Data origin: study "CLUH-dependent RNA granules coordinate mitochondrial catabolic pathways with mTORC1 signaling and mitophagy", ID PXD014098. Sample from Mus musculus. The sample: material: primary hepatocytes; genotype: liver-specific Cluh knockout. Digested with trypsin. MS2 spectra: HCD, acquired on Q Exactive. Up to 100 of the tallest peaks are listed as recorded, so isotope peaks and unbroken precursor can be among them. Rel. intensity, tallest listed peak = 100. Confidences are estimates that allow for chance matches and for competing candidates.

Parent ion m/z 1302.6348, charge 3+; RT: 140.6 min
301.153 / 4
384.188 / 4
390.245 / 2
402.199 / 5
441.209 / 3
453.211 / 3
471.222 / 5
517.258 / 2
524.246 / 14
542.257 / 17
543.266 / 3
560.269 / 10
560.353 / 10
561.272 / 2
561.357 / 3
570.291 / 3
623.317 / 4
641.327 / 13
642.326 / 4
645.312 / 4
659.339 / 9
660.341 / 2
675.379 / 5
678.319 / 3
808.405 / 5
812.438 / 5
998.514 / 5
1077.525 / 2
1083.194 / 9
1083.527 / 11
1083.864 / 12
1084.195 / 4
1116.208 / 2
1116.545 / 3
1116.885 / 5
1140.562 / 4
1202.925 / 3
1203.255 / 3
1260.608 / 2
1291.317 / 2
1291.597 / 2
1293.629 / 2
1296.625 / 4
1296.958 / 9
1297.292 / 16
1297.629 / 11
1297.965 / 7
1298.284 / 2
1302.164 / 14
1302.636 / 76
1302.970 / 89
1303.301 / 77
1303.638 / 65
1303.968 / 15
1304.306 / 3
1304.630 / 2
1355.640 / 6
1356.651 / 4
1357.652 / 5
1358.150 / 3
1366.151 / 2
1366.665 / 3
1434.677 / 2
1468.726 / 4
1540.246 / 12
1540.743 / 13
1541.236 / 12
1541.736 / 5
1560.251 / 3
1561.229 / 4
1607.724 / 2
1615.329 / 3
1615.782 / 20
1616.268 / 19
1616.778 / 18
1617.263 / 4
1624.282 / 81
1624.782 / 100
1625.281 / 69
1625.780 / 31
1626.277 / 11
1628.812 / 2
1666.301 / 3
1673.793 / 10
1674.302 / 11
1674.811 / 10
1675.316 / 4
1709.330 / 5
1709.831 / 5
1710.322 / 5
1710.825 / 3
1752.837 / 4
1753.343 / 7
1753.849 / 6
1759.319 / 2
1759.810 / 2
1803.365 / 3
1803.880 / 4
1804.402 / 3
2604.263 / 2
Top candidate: SAAATSAVPAPNHQPEVFC[+57.0215]NQIFINNEWHDAVSRK
How sure: 0.99
PTMs: carbamidomethylation on C19
Precursor mass error: +3.1 ppm
Matched intensity: 83%
Backbone bonds with an ion: 17 of 34
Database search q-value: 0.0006
Source protein: Aldehyde dehydrogenase, mitochondrial (Aldh2, P47738)
Species: Mus musculus
Observed mass: 3904.883 Da
Specificity: one end was not made by the enzyme
Residues whose order the peaks leave open: S1-A4, P9-A10, P11-N12, Q14-V17, F18-I22, N25-E27, A31-V32, S33-K35
Peak identities:
301.153,b4
384.188,b5-H2O
390.245,y3
402.199,b5
471.222,b6-H2O
542.257,b7-H2O
543.266,b7-H2O M+1
560.269,b7
560.353,y5
561.272,b7 M+1
561.357,y5 M+1
641.327,b8-H2O
642.326,b8-H2O M+1
645.312,internal PAPNHQ
659.339,b8
660.341,b8 M+1
675.379,y6
678.319,y11²⁺
808.405,y13²⁺
812.438,y7
998.514,y8
1293.629,y21-NH3²⁺
1296.625,precursor-H2O³⁺
1296.958,precursor-H2O³⁺ M+1
1297.292,precursor-H2O³⁺ M+2
1297.629,precursor-H2O³⁺ M+3
1302.636,precursor³⁺
1302.970,precursor³⁺ M+1
1303.301,precursor³⁺ M+2
1303.638,precursor³⁺ M+3
1355.640,y11
1356.651,y11 M+1
1357.652,y22-NH3²⁺
1358.150,y22-NH3²⁺ M+1
1366.151,y22²⁺
1434.677,y23²⁺
1468.726,y12
1540.246,y25²⁺
1540.743,y25²⁺ M+1
1541.236,y25²⁺ M+2
1541.736,y25²⁺ M+3
1607.724,b29-NH3²⁺
1615.782,y13
1616.778,y13 M+1
1624.282,y27²⁺
1624.782,y27²⁺ M+1
1625.281,y27²⁺ M+2
1625.780,y27²⁺ M+3
1628.812,b17
1673.793,b30²⁺
1674.302,b30²⁺ M+1
1674.811,b30²⁺ M+2
1675.316,b30²⁺ M+3
1709.330,y29²⁺
1709.831,y29²⁺ M+1
1710.322,y29²⁺ M+2
1710.825,y29²⁺ M+3
1752.837,y30²⁺
1753.343,y30²⁺ M+1
1753.849,y30²⁺ M+2
1803.365,y31²⁺
1803.880,y31²⁺ M+1